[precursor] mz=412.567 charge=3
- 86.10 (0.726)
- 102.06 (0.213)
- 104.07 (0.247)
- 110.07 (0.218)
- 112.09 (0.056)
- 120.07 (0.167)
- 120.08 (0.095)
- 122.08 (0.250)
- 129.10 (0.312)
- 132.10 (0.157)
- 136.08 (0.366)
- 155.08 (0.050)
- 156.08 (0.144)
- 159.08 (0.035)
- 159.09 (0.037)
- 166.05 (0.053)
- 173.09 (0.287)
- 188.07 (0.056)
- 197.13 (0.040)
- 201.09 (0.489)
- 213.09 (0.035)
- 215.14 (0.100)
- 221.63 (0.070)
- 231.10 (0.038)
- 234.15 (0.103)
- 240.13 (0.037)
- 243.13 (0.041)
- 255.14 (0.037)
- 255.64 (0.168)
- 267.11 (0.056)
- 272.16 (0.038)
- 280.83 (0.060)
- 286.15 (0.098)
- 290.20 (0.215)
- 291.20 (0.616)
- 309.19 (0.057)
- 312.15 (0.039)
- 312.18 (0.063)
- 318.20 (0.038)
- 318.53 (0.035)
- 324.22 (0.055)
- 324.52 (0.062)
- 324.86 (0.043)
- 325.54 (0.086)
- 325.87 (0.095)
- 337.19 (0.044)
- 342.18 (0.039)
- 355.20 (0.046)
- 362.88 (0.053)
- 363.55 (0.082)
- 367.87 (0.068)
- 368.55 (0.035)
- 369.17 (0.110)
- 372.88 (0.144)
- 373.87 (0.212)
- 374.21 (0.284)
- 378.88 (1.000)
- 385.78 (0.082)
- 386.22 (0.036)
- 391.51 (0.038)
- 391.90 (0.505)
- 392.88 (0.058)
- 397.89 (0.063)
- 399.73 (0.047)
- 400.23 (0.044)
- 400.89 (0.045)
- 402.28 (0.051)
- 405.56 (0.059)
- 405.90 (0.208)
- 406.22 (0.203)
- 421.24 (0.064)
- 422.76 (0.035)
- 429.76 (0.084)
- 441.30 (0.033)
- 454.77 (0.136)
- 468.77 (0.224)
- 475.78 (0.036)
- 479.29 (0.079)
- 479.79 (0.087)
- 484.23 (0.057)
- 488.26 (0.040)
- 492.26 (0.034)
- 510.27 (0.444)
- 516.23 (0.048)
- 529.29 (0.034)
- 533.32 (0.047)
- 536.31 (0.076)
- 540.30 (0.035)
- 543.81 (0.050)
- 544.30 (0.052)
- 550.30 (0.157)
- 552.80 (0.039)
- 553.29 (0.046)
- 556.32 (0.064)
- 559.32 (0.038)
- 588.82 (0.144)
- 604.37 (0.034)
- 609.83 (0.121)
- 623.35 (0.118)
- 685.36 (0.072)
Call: REREIRIYT (prob. 0.80); or something unlisted (prob. 0.20)
Precursor neutral mass: 1234.679 Da
Peak annotations:
120.07 → y1+
475.78 → y7++
540.30 → y8++
286.15 → b2+
221.63 → b3++
102.06 → y1-H2O+
553.29 → b4-H2O+
468.77 → b7-NH3++
550.30 → b8-NH3++
86.10 → imm L/I
112.09 → imm R-NH3
136.08 → imm Y

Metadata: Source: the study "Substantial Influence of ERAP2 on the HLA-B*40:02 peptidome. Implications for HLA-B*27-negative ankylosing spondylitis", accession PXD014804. Sampled organism(s): Homo sapiens. Sample details: strain: HMy2.C1R transfected with HLA-B*40:02; material: B lymphoblastoid cells; extract: HLA class I-bound peptides (W6/32 immunoaffinity, acid elution). Take into account that no protease digestion was applied to these peptides. The measurements used Q Exactive as the mass spectrometer and HCD for fragmentation.